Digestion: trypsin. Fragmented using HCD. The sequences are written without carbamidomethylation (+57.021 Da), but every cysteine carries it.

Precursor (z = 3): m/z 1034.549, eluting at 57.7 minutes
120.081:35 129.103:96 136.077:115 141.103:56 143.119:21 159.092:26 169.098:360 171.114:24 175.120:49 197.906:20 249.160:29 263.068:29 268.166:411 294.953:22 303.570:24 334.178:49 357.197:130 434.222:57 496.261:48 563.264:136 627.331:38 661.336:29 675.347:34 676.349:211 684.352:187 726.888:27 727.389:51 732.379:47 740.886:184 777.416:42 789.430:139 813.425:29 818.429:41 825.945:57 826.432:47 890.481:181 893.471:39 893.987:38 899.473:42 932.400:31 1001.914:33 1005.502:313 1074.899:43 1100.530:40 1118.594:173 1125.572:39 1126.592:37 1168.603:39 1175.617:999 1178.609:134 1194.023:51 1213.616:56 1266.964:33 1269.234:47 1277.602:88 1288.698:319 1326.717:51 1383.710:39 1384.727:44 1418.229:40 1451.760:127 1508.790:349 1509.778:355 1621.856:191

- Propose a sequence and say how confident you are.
  PAVPMKPMSINSNLLGYIGIDTIIEQMR
Est. probability: 99%
Lower-ranked matches: none

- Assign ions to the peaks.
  [(136.077, "Imm-Y"), (141.103, "a2"), (143.119, "int. AV-CO"), (169.098, "b2"), (171.114, "int. AV"), (175.120, "y1"), (268.166, "b3"), (334.178, "int. LGY"), (357.197, "int. PMK"), (434.222, "y3"), (496.261, "b5"), (563.264, "y4"), (627.331, "b12^2"), (675.347, "b13-H2O^2"), (676.349, "y5"), (684.352, "b13^2"), (732.379, "b14-NH3^2"), (740.886, "b14^2"), (789.430, "y6"), (825.945, "b16^2"), (890.481, "y7"), (1005.502, "y8"), (1118.594, "y9"), (1175.617, "y10"), (1288.698, "y11"), (1451.760, "y12"), (1508.790, "y13"), (1621.856, "y14")]

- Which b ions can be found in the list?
  b2, b3, b5, b12, b13, b14 and b16.

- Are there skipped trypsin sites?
  Missed sites: 0.

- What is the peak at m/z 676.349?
  m/z 676.349 = y5; the last 5 residues (IEQMR), charge 1+.